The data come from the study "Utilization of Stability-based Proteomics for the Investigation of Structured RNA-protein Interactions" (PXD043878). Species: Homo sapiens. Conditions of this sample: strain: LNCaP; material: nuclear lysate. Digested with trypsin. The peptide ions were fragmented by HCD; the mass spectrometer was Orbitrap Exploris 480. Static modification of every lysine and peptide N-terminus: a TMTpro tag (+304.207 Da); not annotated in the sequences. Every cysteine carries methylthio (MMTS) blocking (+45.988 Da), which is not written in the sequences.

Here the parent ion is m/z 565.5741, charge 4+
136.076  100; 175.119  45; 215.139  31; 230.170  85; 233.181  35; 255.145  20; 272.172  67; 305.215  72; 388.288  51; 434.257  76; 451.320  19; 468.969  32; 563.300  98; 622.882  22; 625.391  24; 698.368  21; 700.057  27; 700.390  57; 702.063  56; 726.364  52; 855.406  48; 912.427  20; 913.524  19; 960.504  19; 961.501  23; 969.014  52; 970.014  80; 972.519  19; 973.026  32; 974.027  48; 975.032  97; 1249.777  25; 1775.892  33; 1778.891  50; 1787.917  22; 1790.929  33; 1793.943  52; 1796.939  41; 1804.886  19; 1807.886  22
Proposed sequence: EEYEGPNKKPR (almost certain)
Mods: only the fixed ones; Calculated mass: 2258.2841 Da; Matched intensity: 38%; Backbone bonds with an ion: 7 of 10; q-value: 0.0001; Source protein: Splicing factor, proline- and glutamine-rich (SFPQ, P23246); Taxon: Homo sapiens; Measured neutral mass: 2258.267 Da; Stretches of unproven order: P6-K9
Peaks accounted for: 136.076 -> immonium Y; 563.300 -> b2; 434.257 -> b1; 305.215 -> whole tag; 272.172 -> y2; 726.364 -> b3; 855.406 -> b4; 175.119 -> y1; 468.969 -> y7+++; 698.368 -> a3; 255.145 -> y2-NH3; 912.427 -> b5; 913.524 -> y10++